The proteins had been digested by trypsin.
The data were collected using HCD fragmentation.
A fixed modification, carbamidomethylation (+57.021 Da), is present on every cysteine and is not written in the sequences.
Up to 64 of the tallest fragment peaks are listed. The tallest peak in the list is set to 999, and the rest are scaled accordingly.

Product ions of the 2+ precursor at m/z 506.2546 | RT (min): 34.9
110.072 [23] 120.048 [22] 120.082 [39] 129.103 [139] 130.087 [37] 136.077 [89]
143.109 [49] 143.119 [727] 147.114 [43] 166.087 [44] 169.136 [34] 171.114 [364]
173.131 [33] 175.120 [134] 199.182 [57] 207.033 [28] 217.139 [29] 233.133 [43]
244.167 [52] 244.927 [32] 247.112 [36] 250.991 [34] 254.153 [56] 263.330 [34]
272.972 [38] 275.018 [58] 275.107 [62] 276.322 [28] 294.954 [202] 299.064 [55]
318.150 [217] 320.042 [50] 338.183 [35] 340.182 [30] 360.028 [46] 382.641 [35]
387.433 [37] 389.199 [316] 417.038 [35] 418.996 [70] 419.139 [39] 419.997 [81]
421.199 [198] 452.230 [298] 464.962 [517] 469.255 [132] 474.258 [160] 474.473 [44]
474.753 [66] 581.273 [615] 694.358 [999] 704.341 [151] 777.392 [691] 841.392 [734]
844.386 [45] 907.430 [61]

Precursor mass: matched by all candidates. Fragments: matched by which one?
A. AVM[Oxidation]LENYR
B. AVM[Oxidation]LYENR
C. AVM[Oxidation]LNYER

Best fit: A
A count of matched b and y ions gives 9 for A, 7 for B and 7 for C.

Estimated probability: 99%
Matched peaks: y5 (694.36), y6 (841.39), a2 (143.12), y6-CH4SO (777.39), y4 (581.27), b2 (171.11), y6-CH4SO^2 (389.20), y3 (452.23), b3 (318.15), y6^2 (421.20), parent-CH4SO^2 (474.26), y1 (175.12), imm Y (136.08), b3-CH4SO (254.15), int(VM[Oxidation]) (247.11), y2 (338.18)